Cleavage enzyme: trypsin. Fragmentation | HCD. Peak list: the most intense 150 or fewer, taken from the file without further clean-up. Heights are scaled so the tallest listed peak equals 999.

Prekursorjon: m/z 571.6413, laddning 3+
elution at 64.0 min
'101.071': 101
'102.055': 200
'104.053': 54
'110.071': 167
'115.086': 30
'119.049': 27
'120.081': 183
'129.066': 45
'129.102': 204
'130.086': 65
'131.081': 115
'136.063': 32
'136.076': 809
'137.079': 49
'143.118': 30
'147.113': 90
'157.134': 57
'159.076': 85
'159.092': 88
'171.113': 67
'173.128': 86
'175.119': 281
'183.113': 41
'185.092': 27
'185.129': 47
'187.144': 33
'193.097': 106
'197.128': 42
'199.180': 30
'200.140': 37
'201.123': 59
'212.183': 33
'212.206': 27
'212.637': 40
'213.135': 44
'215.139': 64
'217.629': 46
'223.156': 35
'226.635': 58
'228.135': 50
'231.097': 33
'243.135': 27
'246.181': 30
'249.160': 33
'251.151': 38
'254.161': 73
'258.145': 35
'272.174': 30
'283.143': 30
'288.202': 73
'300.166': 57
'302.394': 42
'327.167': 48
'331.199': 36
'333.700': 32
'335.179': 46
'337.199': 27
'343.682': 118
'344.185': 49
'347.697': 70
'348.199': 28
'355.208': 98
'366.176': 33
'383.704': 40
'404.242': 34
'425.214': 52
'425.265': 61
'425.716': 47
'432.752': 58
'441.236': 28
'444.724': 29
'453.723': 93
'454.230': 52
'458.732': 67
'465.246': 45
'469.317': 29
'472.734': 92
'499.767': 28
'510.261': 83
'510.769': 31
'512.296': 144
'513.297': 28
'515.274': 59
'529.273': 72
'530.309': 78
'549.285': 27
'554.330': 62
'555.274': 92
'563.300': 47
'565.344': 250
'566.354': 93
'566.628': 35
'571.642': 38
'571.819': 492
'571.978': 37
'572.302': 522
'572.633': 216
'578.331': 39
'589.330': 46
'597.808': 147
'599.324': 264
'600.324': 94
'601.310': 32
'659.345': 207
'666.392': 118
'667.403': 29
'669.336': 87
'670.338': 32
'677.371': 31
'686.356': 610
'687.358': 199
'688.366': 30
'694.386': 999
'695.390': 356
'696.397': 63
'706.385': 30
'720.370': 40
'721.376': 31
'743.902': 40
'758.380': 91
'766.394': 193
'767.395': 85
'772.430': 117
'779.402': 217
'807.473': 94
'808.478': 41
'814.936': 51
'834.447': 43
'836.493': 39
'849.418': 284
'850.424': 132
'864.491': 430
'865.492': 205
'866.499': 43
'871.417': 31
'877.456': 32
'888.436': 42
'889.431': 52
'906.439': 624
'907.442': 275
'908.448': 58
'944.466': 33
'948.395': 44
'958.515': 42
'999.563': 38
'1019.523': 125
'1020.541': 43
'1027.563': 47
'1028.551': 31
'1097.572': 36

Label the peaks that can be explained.
mz,ion
102.055,immonium E
110.071,immonium H
136.076,immonium Y
137.079,immonium Y 13C
143.118,int(IG-CO)
171.113,int(IG)
175.119,y1
213.135,y3 2+
215.139,int(LE-CO)
217.629,b4-H2O 2+
223.156,int(HL-CO)
226.635,b4 2+
243.135,int(LE)
251.151,int(HL)
254.161,b2
288.202,y2
300.166,y5 2+
337.199,b3-H2O
343.682,y6 2+
344.185,y6 2+ 13C
347.697,b6 2+
348.199,b6 2+ 13C
355.208,b3
404.242,b7 2+
425.214,y7 2+
425.265,y3
425.716,y7 2+ 13C
432.752,b8 2+
441.236,int(TPLE)
444.724,y8-H2O 2+
453.723,y8 2+
454.230,y8 2+ 13C
510.261,y9 2+
510.769,y9 2+ 13C
512.296,y4
513.297,y4 13C
549.285,b10-NH3 2+
565.344,b5
566.354,b5 13C
571.642,p 3+
571.978,p 3+ 13C
599.324,y5
600.324,y5 13C
601.310,b11 2+
666.392,a6
667.403,a6 13C
669.336,y6-NH3
670.338,y6-NH3 13C
686.356,y6
687.358,y6 13C
688.366,y6 13C2
694.386,b6
695.390,b6 13C
696.397,b6 13C2
807.473,b7
808.478,b7 13C
836.493,a8
849.418,y7
850.424,y7 13C
864.491,b8
865.492,b8 13C
866.499,b8 13C2
888.436,y8-H2O
906.439,y8
907.442,y8 13C
908.448,y8 13C2
999.563,a9
1019.523,y9
1020.541,y9 13C
1027.563,b9
1028.551,b9 13C
1097.572,b10-NH3

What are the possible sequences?
RPTPLEIGYSSSHLR
Assignment confidence: secure
Other possibilities: none

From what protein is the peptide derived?
Protein piccolo (Pclo, Q9QYX7, Mus musculus), residues 3521 to 3535 (not unique: other genes encoding it, 1).

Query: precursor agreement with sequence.
Theoretical m/z 571.6408; mass error +0.9 ppm.

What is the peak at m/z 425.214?
The peak at m/z 425.214 comes from y7 2+, that is, the last 7 residues (YSSSHLR), charge 2+.

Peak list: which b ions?
b2, b3, b4, b5, b6, b7, b8, b9 and b11.